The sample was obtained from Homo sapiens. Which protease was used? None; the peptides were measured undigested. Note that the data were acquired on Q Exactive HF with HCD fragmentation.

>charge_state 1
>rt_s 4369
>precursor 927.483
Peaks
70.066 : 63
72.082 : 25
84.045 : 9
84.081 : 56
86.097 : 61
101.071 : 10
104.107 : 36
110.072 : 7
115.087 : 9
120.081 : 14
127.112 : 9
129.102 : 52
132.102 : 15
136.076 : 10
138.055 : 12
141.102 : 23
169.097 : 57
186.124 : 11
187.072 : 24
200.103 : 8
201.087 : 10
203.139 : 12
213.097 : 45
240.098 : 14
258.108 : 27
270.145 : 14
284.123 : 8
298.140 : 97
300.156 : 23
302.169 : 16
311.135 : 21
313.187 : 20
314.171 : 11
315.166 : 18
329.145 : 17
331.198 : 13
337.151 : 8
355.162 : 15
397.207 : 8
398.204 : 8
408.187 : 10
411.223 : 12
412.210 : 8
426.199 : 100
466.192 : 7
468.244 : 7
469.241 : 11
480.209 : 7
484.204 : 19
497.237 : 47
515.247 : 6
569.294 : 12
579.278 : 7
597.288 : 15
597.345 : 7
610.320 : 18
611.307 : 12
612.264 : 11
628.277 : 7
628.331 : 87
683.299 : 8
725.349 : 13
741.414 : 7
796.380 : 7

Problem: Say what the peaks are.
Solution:
132.102	y1
203.139	y2
331.198	y3
628.331	y6
741.414	y7
187.072	b2
300.156	b3
397.207	b4
468.244	b5
597.288	b6
725.349	b7
796.380	b8
313.187	y3-H2O
610.320	y6-H2O
611.307	y6-NH3
579.278	b6-H2O
569.294	a6
298.140	int. PAE
311.135	int. AEQ-H2O
329.145	int. AEQ
411.223	int. ELPA
426.199	int. PAEQ
497.237	int. PAEQA
70.066	Imm-P
84.045	Imm-E-H2O
86.097	Imm-L/I
101.071	Imm-Q

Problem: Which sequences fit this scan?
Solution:
- GELPAEQAI (prob. 99%)

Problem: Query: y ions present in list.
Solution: y1, y2, y3, y6 and y7.

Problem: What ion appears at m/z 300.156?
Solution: The m/z 300.156 peak is b3, meaning the first 3 residues (GEL), charge 1+.

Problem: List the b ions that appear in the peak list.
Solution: b2, b3, b4, b5, b6, b7 and b8.